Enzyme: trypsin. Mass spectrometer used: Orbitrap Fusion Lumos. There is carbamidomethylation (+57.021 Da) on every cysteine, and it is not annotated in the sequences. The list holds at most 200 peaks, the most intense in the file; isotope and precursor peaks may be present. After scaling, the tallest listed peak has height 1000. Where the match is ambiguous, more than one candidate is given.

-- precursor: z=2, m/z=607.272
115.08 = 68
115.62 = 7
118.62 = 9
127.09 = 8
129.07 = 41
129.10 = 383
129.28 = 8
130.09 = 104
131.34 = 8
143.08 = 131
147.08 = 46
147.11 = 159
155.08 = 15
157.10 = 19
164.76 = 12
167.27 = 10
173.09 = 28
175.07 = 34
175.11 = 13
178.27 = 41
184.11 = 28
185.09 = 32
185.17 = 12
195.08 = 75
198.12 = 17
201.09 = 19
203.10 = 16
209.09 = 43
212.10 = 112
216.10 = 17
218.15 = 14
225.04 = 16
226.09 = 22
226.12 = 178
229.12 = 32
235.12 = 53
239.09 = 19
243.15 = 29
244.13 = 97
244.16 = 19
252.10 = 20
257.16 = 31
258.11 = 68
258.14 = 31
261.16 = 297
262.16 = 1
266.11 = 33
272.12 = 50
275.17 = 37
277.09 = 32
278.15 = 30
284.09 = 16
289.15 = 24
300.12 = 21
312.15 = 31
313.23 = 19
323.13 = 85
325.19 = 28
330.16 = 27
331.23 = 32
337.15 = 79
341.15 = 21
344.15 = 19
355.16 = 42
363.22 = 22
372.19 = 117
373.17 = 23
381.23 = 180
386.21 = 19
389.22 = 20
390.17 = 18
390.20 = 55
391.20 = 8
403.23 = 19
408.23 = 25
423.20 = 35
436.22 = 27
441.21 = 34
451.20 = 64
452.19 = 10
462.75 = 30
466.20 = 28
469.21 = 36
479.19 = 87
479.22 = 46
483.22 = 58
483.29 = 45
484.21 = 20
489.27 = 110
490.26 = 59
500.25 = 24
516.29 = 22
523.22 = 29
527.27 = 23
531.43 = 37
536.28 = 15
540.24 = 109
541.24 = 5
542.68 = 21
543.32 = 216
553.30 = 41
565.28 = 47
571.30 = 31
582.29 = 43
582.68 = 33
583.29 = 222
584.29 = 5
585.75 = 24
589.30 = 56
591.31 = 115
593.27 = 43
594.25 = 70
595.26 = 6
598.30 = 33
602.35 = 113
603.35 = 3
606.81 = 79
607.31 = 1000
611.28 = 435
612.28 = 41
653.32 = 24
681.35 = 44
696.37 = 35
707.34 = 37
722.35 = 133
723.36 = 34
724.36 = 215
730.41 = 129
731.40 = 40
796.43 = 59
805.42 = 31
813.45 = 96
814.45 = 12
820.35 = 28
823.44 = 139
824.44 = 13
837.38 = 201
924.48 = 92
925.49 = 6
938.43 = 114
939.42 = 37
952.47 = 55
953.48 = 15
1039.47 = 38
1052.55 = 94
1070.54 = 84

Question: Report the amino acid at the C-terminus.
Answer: Lysine, K.

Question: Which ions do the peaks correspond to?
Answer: [(147.11, "y1"), (275.17, "y2"), (403.23, "y3"), (490.26, "y4"), (591.31, "y5"), (722.35, "y6"), (837.38, "y7"), (938.43, "y8"), (1039.47, "y9"), (175.07, "b2"), (129.10, "y1-H2O"), (130.09, "y1-NH3"), (257.16, "y2-H2O"), (258.14, "y2-NH3"), (386.21, "y3-NH3"), (820.35, "y7-NH3"), (258.11, "b3-H2O"), (147.08, "a2")]

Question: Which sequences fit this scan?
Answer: SSTTDMTSQQK
Confidence in the match: secure
Competing matches: none close